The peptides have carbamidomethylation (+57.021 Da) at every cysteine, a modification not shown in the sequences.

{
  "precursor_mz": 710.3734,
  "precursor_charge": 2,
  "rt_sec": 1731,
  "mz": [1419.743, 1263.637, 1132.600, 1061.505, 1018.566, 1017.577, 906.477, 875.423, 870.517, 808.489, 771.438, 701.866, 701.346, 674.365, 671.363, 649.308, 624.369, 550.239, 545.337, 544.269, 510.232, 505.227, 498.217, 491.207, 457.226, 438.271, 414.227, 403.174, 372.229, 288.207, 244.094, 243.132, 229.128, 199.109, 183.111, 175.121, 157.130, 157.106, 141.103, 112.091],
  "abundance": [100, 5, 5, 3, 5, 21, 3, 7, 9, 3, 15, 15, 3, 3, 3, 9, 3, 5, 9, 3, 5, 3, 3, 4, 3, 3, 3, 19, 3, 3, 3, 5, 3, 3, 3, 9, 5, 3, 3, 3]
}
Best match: RMDFVPEVSAIR
Confidence: 99%
Competing matches: none found
Molecular formula: C62H102N18O18S
Theoretical neutral mass: 1418.7340 Da
Share of listed intensity explained: 71%
Cleavages seen: 9 of 11
Order not shown by the fragments: P6-E7, V8-S9
Annotation: 1419.743 (precursor) | 1017.577 (y9) | 403.174 (b3) | 701.866 (precursor-NH3 2+) | 771.438 (y7) | 175.121 (y1) | 545.337 (y5) | 649.308 (b5) | 870.517 (y8) | 875.423 (b7) | 550.239 (b4) | 1132.600 (y10) | 1263.637 (y11) | 288.207 (y2) | 1061.505 (b9)

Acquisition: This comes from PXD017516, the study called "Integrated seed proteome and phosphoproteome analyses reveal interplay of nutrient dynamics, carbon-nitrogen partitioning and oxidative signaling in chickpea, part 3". Organism of origin: Cicer arietinum. Proteolysis: trypsin. The instrument was TripleTOF 6600.